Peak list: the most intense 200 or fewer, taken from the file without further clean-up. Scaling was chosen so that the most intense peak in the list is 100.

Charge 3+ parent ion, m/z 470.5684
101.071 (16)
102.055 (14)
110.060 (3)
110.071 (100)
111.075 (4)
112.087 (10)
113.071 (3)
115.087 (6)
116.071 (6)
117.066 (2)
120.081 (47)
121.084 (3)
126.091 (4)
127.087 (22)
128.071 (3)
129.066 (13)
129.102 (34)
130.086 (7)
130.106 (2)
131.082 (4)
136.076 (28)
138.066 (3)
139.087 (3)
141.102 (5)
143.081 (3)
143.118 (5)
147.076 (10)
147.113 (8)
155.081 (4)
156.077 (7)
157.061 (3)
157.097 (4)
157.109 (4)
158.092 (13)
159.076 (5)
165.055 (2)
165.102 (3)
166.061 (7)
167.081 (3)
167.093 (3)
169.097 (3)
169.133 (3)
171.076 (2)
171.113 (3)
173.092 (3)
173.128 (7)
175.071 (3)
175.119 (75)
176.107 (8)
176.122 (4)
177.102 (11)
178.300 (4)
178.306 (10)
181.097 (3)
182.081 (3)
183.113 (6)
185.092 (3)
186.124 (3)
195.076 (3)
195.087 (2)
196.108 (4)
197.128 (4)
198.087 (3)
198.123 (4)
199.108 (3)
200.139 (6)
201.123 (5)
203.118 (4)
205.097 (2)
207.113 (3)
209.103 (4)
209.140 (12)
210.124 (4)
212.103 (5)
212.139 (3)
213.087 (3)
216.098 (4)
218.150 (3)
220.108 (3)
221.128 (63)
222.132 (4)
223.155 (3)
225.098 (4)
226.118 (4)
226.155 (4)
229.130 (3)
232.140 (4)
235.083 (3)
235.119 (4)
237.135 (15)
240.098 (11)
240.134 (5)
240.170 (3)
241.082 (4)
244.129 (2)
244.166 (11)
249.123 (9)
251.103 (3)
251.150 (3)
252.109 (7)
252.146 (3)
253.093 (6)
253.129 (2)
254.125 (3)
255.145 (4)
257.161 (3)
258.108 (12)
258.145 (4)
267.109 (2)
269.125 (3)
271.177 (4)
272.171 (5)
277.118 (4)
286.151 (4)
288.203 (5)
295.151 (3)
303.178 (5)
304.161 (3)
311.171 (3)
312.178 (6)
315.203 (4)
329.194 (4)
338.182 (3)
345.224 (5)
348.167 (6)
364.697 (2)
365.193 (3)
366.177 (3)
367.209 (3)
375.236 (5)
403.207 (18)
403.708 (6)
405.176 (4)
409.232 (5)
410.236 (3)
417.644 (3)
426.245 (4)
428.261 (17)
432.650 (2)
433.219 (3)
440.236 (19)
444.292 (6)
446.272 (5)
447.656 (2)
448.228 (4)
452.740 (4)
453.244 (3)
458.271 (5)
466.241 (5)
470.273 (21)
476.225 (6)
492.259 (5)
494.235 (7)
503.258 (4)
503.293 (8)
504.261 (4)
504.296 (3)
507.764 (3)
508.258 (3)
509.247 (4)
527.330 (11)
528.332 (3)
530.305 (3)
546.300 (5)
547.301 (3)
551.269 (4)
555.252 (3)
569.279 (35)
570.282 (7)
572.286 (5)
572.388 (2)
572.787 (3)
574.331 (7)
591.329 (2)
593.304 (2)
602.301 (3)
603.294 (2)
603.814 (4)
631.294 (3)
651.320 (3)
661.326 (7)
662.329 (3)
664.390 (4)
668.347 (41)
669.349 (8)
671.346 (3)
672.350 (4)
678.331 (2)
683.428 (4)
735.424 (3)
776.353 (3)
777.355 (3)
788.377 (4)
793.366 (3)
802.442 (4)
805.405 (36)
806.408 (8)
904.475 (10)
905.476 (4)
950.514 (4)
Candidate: TFEQVHVEGAHR, 99%
Mods: none; Elemental formula: C61H92N20O19; Intensity explained: 49%; Cleavages seen: 8 of 11; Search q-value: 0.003; Source protein: NADH dehydrogenase [ubiquinone] 1 alpha subcomplex subunit 9, mitochondrial (O3P69_008447, A0AAW0SLR9); Location: 142-153; Neutral mass: 1408.683 Da
Matched peaks:
110.071	imm H
175.119	y1
221.128	a2
120.081	imm F
668.347	y6
805.405	y7
569.279	y5
440.236	y4
403.207	y7++
101.071	imm Q
237.135	internal VH
102.055	imm E
158.092	y1-NH3
129.066	internal GA
258.108	internal EQ
209.140	internal VH-CO
240.098	internal EQ-H2O
112.087	imm R-NH3
904.475	y8
249.123	b2
806.408	y7 isotope
669.349	y6 isotope
494.235	internal EQVH
570.282	y5 isotope
312.178	y2
348.167	internal HVE-H2O
403.708	y7++ isotope
572.286	y10-H2O++
176.122	y1 isotope
405.176	internal FEQ
551.269	y5-H2O
209.103	internal AH
905.476	y8 isotope
157.109	y1-H2O
222.132	a2 isotope
277.118	internal FE
452.740	y8++
111.075	imm H isotope
788.377	y7-NH3
365.193	internal QVH
295.151	y2-NH3
507.764	y9-H2O++
121.084	imm F isotope
453.244	y8++ isotope
651.320	y6-NH3
508.258	y9-NH3++
366.177	internal HVE
572.787	y10-H2O++ isotope

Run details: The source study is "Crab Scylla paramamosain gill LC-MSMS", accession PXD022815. The sample comes from Scylla paramamosain. Enzyme: trypsin. Recorded with HCD fragmentation (instrument: Orbitrap Fusion Lumos).